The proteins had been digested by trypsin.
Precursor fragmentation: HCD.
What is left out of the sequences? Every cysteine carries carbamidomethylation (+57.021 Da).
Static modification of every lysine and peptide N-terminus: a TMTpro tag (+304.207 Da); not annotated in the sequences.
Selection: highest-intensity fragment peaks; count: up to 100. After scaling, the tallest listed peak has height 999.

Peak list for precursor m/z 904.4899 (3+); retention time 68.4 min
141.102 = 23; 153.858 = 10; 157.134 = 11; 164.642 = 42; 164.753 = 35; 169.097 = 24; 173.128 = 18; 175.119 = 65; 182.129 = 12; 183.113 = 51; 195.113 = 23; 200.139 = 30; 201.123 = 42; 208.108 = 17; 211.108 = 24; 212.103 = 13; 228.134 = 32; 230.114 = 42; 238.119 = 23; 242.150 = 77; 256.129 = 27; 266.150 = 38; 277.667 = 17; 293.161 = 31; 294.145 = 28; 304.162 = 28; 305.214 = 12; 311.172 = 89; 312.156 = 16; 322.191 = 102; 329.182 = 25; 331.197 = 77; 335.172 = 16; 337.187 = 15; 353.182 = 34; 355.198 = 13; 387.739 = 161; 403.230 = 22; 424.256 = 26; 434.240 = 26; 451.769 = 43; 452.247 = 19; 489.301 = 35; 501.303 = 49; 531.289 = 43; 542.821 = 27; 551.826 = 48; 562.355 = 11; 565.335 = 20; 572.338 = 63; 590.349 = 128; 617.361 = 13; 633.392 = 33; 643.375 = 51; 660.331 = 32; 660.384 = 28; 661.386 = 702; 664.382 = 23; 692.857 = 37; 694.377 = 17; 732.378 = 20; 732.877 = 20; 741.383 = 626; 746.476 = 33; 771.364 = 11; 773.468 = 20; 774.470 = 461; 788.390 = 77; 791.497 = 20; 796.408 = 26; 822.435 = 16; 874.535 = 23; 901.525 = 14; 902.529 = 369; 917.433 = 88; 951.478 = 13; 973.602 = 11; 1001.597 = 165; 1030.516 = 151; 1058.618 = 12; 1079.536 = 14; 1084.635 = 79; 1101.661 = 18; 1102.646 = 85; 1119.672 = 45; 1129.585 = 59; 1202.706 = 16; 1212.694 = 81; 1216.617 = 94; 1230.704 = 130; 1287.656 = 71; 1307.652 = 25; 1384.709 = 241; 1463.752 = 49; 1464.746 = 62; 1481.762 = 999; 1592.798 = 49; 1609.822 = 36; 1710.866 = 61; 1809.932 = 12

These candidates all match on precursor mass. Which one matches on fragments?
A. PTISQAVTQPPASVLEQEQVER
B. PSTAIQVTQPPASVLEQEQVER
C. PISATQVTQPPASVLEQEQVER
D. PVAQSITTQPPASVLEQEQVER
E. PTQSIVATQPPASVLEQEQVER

Answer: B
Ion matches (b and y): 23 for A, 27 for B, 24 for C, 21 for D and 21 for E.

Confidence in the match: confident, 99%
Peaks accounted for: 141.102 = internal PA-CO; 169.097 = internal PA; 173.128 = internal VT-CO; 175.119 = y1; 183.113 = internal VT-H2O; 195.113 = internal PP; 200.139 = internal QV-CO; 201.123 = internal VT; 212.103 = internal TQ-H2O; 228.134 = internal QV; 230.114 = internal TQ; 238.119 = internal PAS-H2O; 242.150 = internal IQ; 256.129 = internal PAS; 266.150 = y4²⁺; 304.162 = y2; 305.214 = whole tag; 311.172 = internal QVT-H2O; 329.182 = internal QVT; 353.182 = internal PPAS; 355.198 = internal PASV; 403.230 = y3; 452.247 = internal PPASV; 489.301 = b2; 531.289 = y4; 562.355 = a3; 565.335 = internal PPASVL; 572.338 = b3-H2O; 590.349 = b3; 633.392 = a4; 643.375 = b4-H2O; 660.331 = y5; 661.386 = b4; 692.857 = y12²⁺; 732.378 = y13-H2O²⁺; 732.877 = y13-NH3²⁺; 741.383 = y13²⁺; 746.476 = a5; 771.364 = y6-NH3; 774.470 = b5; 788.390 = y6; 796.408 = y14-H2O²⁺; 874.535 = a6; 902.529 = b6; 917.433 = y7; 973.602 = a7; 1001.597 = b7; 1030.516 = y8; 1084.635 = b8-H2O; 1102.646 = b8; 1129.585 = y9; 1202.706 = a9; 1212.694 = b9-H2O; 1216.617 = y10; 1230.704 = b9; 1287.656 = y11; 1384.709 = y12; 1463.752 = y13-H2O; 1464.746 = y13-NH3; 1481.762 = y13; 1592.798 = y14-NH3; 1609.822 = y14; 1710.866 = y15; 1809.932 = y16